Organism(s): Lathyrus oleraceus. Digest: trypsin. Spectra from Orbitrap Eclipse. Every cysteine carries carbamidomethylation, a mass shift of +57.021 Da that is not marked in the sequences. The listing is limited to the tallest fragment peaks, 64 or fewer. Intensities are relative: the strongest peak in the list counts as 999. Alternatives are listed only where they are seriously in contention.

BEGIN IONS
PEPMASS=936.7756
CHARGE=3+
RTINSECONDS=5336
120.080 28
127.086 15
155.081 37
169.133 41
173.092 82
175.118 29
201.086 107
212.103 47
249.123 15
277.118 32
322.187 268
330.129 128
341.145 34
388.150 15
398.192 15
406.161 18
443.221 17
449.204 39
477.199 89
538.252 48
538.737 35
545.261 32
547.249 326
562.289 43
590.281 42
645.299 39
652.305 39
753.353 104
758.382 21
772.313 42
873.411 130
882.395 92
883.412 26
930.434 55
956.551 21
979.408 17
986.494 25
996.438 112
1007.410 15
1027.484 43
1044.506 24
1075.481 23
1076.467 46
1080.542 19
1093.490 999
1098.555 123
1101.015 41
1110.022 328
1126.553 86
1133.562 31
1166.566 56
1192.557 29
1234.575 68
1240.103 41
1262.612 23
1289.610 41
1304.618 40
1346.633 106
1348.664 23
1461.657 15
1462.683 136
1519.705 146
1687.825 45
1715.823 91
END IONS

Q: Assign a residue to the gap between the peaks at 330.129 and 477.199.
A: Difference 147.070, in line with phenylalanine (F) (residue mass 147.068).

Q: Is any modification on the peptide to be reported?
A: No modifications to list.

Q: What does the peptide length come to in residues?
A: Length: 24 residues.

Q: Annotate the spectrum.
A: 175.118 (y1+ +R), 322.187 (y2+ +F), 652.305 (y5+ +NTD), 753.353 (y6+ +T), 882.395 (y7+ +E), 996.438 (y8+ +N), 1093.490 (y9+ +P), 547.249 (y9++), 1192.557 (y10+ +V), 1289.610 (y11+ +P), 1346.633 (y12+ +G), 1461.657 (y13+ +D), 1110.022 (y19++), 1166.566 (y20++ +L), 1240.103 (y21++ +F), 1304.618 (y22++ +E), 201.086 (b2+ +AE), 330.129 (b3+ +E), 477.199 (b4+ +F), 590.281 (b5+ +L), 1234.575 (b10+), 1462.683 (b12+ +LD), 1519.705 (b13+ +G), 1715.823 (b15+ +PV), 979.408 (y8-NH3+), 1075.481 (y9-H2O+), 1076.467 (y9-NH3+), 538.737 (y9-NH3++), 1101.015 (y19-H2O++), 173.092 (a2+), 449.204 (a4+), 562.289 (a5+), 1687.825 (a15+), 127.086 (internal GP-CO), 155.081 (internal GP), 212.103 (internal PN), 249.123 (internal EF-CO), 277.118 (internal EF), 341.145 (internal PNE), 388.150 (internal EEF-H2O), 406.161 (internal EEF), 645.299 (internal PERFD), 758.382 (internal PERFDL), 120.080 (imm(F))

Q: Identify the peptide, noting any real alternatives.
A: AEEFLPERFDLDGPVPNETNTDFR (99%)

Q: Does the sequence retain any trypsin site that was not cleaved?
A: 1 found, after R8.

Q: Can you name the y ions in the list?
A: y1, y2, y5, y6, y7, y8, y9, y10, y11, y12, y13, y19, y20, y21 and y22.